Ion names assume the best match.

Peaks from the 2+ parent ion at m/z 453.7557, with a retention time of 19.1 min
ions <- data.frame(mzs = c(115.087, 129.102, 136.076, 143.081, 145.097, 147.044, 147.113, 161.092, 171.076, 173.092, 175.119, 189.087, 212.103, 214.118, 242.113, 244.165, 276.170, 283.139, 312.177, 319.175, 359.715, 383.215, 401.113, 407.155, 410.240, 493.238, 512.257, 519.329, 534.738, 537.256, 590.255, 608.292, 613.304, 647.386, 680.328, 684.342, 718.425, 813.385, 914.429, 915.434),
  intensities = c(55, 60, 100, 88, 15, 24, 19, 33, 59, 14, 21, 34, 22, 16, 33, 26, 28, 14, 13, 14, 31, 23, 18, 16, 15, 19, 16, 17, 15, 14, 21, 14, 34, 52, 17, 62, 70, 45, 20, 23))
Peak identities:
129.102  y1-H2O
147.113  y1
161.092  a2
171.076  b2-H2O
189.087  b2
242.113  b3-H2O
244.165  y2
359.715  y7²⁺
410.240  y8²⁺
519.329  y4
647.386  y6
718.425  y7
Best candidate: STAGAFKPK (prob. 0.99)
PTMs: none; Molecular formula: C41H67N11O12; Precursor error: -0.2 ppm; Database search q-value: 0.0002; Protein match: Uncharacterized protein (CHLRE_02g142206v5, A0A2K3E4D4); Residues: 76-84
Probable second peptide in the scan: AAAASATEATEAHR (3+), giving b2 143.081, y1 175.119, b3 214.118, y2 312.177, y3 383.215, y4 512.257, y5 613.304, y6 684.342, y7 813.385, y8 914.429

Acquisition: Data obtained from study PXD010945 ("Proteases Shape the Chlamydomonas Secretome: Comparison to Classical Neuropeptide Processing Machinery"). The sample derives from Chlamydomonas reinhardtii. Sample details: material: soluble secretome of mating gametes; extract: SDS-PAGE gel slice, tryptic digest. The protease used was trypsin. MS used: Orbitrap Fusion.